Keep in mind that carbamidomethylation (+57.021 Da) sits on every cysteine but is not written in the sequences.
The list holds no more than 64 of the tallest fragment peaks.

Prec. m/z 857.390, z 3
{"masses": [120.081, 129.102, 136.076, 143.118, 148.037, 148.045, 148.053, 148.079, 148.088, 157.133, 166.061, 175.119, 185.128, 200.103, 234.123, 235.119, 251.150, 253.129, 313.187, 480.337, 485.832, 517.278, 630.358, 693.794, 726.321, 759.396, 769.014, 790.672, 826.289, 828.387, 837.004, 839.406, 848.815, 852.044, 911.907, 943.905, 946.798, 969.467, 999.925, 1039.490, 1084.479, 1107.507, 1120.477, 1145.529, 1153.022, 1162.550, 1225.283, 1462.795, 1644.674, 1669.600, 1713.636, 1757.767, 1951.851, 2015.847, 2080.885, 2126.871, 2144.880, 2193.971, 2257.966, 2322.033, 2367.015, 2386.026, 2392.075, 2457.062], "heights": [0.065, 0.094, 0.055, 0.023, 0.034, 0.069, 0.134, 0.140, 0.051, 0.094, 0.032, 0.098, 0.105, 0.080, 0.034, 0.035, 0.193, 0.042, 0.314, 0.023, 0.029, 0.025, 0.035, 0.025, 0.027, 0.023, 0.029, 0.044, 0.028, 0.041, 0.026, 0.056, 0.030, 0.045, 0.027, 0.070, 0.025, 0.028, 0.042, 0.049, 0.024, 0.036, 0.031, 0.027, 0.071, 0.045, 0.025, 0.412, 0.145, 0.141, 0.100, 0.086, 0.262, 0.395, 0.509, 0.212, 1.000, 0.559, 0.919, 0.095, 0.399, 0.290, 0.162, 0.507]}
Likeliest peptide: IAQLEEELEEEQSNM[Oxidation]ELLNDR with a sodium ion in place of a proton (+21.982 Da); the site is not settled
How sure: very likely
Protein's organism: Homo sapiens; Precursor neutral mass: 2569.148 Da
Interpreted peaks:
2144.880 → y17
2257.966 → y18
2193.971 → y18-CH4SO
2080.885 → y17-CH4SO
2457.062 → y20
2015.847 → y16
313.187 → b3
2386.026 → y19
1951.851 → y16-CH4SO
2126.871 → y17-H2O
1644.674 → y13
185.128 → b2
175.119 → y1
2322.033 → y19-CH4SO
157.133 → a2
1757.767 → y14
200.103 → internal AQ
943.905 → y15^2
1107.507 → y9
630.358 → y5
1120.477 → y18-H2O^2
911.907 → y15-CH4SO^2
693.794 → y11^2
517.278 → y4
759.396 → y6

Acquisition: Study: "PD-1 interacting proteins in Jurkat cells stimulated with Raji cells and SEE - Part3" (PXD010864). Sample source (organism): Homo sapiens. Sample details: strain: Jurkat T cells with Raji B cells; material: cell lysate; extract: Strep-Tactin affinity purification of PD-1 complexes. Protease for the digest: trypsin. Data were collected on Orbitrap Fusion Lumos. Multiply charged fragments may be listed at their singly charged m/z, since the data were charge-deconvoluted.